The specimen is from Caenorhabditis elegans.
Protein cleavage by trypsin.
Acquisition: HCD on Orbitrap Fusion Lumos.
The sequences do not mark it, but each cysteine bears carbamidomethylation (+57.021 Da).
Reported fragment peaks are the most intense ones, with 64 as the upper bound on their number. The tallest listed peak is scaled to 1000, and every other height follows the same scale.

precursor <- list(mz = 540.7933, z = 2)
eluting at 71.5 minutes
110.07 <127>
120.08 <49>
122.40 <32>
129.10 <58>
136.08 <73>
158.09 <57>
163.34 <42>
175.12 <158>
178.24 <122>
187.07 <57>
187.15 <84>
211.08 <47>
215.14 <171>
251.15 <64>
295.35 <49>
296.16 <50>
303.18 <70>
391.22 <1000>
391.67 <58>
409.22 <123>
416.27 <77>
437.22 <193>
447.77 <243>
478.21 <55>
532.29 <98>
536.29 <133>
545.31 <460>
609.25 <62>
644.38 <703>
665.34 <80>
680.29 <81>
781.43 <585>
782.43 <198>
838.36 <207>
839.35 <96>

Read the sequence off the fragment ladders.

The neutral mass is 1079.572 Da for the 2+ precursor at m/z 540.7933.

The y ladder begins at 19.018 (water plus a proton) and is read from the C-terminus:
y1 175.12: +156.10 = R
y2 303.18: +128.06 = Q
y3 416.27: +113.09 = L/I
y4 545.31: +129.04 = E
y5 644.38: +99.07 = V
y6 781.43: +137.05 = H
The last y ion falls 299.15 short of MH+, which corresponds to a gap, perhaps L/I + W

Starting from a proton (1.007), the b series reads from the N-terminus:
b? 187.07: +186.06 = a gap, perhaps W, or A + D, or E + G
b? 437.22: +250.15 = a gap, perhaps H + L/I
b? 536.29: +99.07 = V
b? 665.34: +129.05 = E
From the final b ion to the full peptide (MH+, water subtracted): 397.23 = an unread stretch

b 187.07 plus y 781.43 differs from the neutral mass plus two protons by 113.09 = L/I

Putting the steps together: (186.06 Da)LHVELQR. This is not a full sequence. L is written for L/I.

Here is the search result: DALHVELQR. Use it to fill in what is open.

The gap of 186.06 is DA, calculated 186.064.
Whole peptide: calculated 1079.572 Da, measured 1079.572.

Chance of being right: 99%
Ion assignments: 110.07 H immonium, 158.09 y1-NH3, 175.12 y1, 187.07 b2, 251.15 int LH, 303.18 y2, 391.22 y6++, 409.22 a4, 416.27 y3, 437.22 b4, 447.77 y7++, 532.29 parent-NH3++, 536.29 b5, 545.31 y4, 644.38 y5, 665.34 b6, 781.43 y6